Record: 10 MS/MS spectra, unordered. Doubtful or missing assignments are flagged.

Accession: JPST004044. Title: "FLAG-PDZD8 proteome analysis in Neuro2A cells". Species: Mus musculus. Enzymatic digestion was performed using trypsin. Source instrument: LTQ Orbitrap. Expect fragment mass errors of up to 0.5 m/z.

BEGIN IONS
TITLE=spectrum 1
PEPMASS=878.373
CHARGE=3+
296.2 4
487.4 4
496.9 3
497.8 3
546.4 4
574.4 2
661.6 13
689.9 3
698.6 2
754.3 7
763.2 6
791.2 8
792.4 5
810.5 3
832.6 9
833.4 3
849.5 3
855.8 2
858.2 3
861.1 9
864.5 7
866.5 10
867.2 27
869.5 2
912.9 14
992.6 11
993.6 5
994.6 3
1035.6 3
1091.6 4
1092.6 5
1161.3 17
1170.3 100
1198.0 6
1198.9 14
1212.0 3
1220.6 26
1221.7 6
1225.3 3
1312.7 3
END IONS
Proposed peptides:
  [+57.0215]-HTPNTSDNEGSDTEVC[+57.0215]GSNSPSKR (45%)
  H[+57.0215]TPNTSDNEGSDTEVC[+57.0215]GSNSPSKR (20%)
Too few site-determining ions to place the modification firmly.
Observed mass: 2632.097 Da
Fragment ions (best match): {"296.2": "b2", "487.4": "y4", "496.9": "y9++", "546.4": "y10++", "574.4": "y5", "661.6": "y12++", "791.2": "y15++", "810.5": "b7", "832.6": "y8", "833.4": "y8 M+1", "992.6": "y9", "993.6": "y9 M+1", "1035.6": "b9-H2O", "1091.6": "y10", "1092.6": "b10-H2O", "1161.3": "y22-NH3++", "1312.7": "b12"}

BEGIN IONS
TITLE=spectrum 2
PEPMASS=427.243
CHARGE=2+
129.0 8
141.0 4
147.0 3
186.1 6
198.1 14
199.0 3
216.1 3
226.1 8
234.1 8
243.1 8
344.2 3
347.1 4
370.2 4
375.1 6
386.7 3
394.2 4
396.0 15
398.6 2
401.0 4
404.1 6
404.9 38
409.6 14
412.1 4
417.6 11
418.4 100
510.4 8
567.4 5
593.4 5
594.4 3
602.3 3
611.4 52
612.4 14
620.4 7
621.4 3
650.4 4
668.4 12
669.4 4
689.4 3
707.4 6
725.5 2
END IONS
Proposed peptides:
  [+57.0215]-GKTYISK (60%)
  GK[+57.0215]TYISK (10%)
Too few site-determining ions to place the modification firmly.
Observed mass: 852.471 Da
Fragment ions (best match): {"129.0": "y1-H2O", "147.0": "y1", "216.1": "y2-H2O", "226.1": "b2-NH3", "234.1": "y2", "243.1": "b2", "344.2": "b3", "347.1": "y3", "370.2": "y6++", "418.4": "precursor-H2O++", "510.4": "y4", "593.4": "y5-H2O", "602.3": "b5-H2O", "611.4": "y5", "612.4": "y5 M+1", "620.4": "b5", "621.4": "b5 M+1", "689.4": "b6-H2O", "707.4": "b6"}

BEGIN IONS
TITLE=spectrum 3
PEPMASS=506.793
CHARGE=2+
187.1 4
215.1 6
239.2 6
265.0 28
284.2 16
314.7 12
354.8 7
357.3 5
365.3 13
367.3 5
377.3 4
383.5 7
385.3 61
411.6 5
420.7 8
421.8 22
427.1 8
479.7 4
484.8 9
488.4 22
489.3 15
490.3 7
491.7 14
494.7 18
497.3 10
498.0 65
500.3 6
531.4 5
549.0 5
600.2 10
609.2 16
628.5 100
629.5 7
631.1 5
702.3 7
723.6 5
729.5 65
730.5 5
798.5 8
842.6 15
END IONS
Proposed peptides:
  [+57.0215]-LLTSSAVHK (90%)
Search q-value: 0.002; Protein: Ubiquitin carboxyl-terminal hydrolase 24 (Usp24, B1AY13); Residues: 184-192; Observed mass: 1011.571 Da
Fragment ions: {"284.2": "y2 or b2", "314.7": "y6++", "357.3": "a3", "365.3": "y3-H2O or y7++", "367.3": "b3-H2O", "383.5": "y3", "385.3": "b3", "421.8": "y8++", "498.0": "precursor-H2O++", "531.4": "a5", "628.5": "y6", "629.5": "y6 M+1", "729.5": "y7", "730.5": "y7 M+1", "842.6": "y8"}

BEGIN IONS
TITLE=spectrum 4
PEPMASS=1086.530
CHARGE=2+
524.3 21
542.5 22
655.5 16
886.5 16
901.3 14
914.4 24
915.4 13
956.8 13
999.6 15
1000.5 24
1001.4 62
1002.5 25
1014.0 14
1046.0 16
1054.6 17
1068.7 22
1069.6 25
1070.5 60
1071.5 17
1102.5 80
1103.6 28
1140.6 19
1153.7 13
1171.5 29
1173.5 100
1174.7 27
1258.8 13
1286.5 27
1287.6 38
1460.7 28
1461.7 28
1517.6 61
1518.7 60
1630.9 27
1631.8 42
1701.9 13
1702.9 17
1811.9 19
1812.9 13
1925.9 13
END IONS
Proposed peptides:
  LEEVALGC[+71.0371]LATSNM[+15.9949]EYLTK (90%)
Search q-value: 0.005; Protein: PDZ domain-containing protein 8 (Pdzd8, B9EJ80); Residues: 729-747; Observed mass: 2171.045 Da
Fragment ions: {"524.3": "y4 or b5-H2O", "655.5": "b6", "886.5": "b8", "914.4": "y7", "915.4": "y7 M+1", "999.6": "b9", "1001.4": "y8", "1002.5": "y8 M+1", "1070.5": "b10", "1071.5": "b10 M+1", "1102.5": "y9", "1103.6": "y9 M+1", "1171.5": "b11", "1173.5": "y10", "1174.7": "y10 M+1", "1258.8": "b12", "1286.5": "y11", "1460.7": "y12", "1461.7": "y12 M+1", "1517.6": "y13", "1518.7": "y13 M+1", "1630.9": "y14", "1631.8": "b15-NH3", "1701.9": "y15", "1702.9": "y15 M+1", "1811.9": "b16", "1812.9": "b16 M+1"}

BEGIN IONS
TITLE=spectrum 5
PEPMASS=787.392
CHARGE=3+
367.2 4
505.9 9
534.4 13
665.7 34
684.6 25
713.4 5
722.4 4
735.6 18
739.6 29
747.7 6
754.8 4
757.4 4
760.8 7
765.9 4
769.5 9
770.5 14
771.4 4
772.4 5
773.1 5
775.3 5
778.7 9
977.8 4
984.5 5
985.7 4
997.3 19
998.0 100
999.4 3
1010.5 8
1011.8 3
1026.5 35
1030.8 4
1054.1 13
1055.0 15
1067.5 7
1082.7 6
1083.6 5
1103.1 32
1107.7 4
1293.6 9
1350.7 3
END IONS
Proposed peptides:
  [+57.0215]-VPLPPTDTSAQADPEAPEKPDK (15%)
  VPLPPTDTSAQADPE[+57.0215]APEKPDK (10%)
Too few site-determining ions to place the modification firmly.
Observed mass: 2359.154 Da
Fragment ions (best match): {"367.2": "b3", "505.9": "y9++", "665.7": "y19+++", "713.4": "y6", "735.6": "y21+++", "997.3": "y19++", "1010.5": "y9", "1054.1": "y20++", "1350.7": "b13"}

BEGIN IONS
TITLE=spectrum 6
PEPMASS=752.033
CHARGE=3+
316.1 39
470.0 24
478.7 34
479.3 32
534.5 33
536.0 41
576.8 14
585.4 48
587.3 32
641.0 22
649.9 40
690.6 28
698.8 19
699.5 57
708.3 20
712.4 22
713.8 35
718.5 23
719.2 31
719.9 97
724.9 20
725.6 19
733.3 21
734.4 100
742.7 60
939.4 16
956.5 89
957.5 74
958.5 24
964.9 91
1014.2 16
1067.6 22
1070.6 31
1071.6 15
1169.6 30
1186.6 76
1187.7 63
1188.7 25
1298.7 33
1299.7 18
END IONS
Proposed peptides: no reliable match
Observed mass: 2253.077 Da

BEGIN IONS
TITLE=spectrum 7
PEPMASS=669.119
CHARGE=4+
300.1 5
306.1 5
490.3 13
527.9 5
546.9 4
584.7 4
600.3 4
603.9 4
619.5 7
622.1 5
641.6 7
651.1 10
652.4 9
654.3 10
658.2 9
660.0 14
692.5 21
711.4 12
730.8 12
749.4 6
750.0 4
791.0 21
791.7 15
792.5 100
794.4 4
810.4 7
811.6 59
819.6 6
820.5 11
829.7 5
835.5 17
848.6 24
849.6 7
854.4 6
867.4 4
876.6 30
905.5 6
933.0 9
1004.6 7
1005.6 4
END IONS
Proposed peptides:
  [+57.0215]-LEGQDPLLGLPPRVEIEANKSVNK (25%)
  LE[+57.0215]GQDPLLGLPPRVEIEANKSVNK (10%)
Too few site-determining ions to place the modification firmly.
Observed mass: 2672.447 Da
Fragment ions (best match): {"300.1": "b2", "600.3": "b5", "660.0": "y18+++", "692.5": "y19+++", "730.8": "y20+++", "791.0": "y14++", "792.5": "y22+++ or b7-H2O", "810.4": "b7", "835.5": "y23+++", "905.5": "b8-H2O", "933.0": "y17++"}

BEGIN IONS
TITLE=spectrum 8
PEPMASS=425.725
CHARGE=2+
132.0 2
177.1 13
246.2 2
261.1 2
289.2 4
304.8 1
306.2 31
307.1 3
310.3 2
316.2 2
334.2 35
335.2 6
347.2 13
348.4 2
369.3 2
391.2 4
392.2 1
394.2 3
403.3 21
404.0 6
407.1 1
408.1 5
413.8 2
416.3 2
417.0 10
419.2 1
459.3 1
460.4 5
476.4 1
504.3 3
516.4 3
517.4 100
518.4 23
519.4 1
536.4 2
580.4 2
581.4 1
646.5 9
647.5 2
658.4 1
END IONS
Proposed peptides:
  [+57.0215]-FEGLTAR (65%)
Observed mass: 849.435 Da
Fragment ions: {"177.1": "a1", "246.2": "y2", "306.2": "a2", "316.2": "b2-H2O", "334.2": "b2", "347.2": "y3", "391.2": "b3", "392.2": "b3 M+1", "417.0": "precursor-H2O++", "460.4": "y4", "504.3": "b4", "517.4": "y5", "518.4": "y5 M+1", "646.5": "y6", "647.5": "y6 M+1"}

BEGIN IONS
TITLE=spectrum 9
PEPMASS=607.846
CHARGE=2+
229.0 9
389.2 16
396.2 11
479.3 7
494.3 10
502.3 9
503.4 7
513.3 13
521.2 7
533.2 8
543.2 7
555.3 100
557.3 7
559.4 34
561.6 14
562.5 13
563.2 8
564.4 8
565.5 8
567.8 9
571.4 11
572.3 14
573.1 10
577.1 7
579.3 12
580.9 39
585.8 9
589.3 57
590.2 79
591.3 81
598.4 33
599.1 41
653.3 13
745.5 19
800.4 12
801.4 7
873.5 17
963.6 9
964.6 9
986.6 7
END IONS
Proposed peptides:
  [+57.0215]-GNLQSVGLTLR (35%)
Observed mass: 1213.677 Da
Fragment ions: {"229.0": "b2", "389.2": "y3", "502.3": "y4", "557.3": "b5", "559.4": "y5", "599.1": "precursor-H2O++", "745.5": "y7", "873.5": "y8", "986.6": "y9"}

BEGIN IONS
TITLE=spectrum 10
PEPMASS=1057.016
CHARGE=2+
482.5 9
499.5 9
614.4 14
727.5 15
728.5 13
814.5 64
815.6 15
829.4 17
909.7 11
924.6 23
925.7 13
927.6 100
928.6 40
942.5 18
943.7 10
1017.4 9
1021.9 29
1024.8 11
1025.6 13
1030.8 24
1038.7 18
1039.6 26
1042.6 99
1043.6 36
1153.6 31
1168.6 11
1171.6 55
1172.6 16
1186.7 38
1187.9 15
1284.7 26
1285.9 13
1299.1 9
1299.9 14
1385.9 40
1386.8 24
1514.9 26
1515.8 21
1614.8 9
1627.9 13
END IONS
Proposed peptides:
  AGIEDIETLEN[+0.9840]LSLDQHSK (98%)
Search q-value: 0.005; Protein: PDZ domain-containing protein 8 (Pdzd8, B9EJ80); Residues: 1089-1107; Observed mass: 2112.017 Da
Fragment ions: {"499.5": "y4", "614.4": "y5", "727.5": "y6", "814.5": "y7", "815.6": "y7 M+1", "829.4": "b8", "924.6": "b9-H2O", "925.7": "b9-H2O M+1", "927.6": "y8", "928.6": "y8 M+1", "942.5": "b9", "1021.9": "y18++", "1025.6": "y9-NH3", "1042.6": "y9", "1043.6": "y9 M+1", "1168.6": "b11-H2O", "1171.6": "y10", "1172.6": "y10 M+1", "1186.7": "b11", "1284.7": "y11", "1285.9": "y11 M+1", "1385.9": "y12", "1386.8": "b13", "1514.9": "y13", "1515.8": "y13 M+1", "1614.8": "b15", "1627.9": "y14"}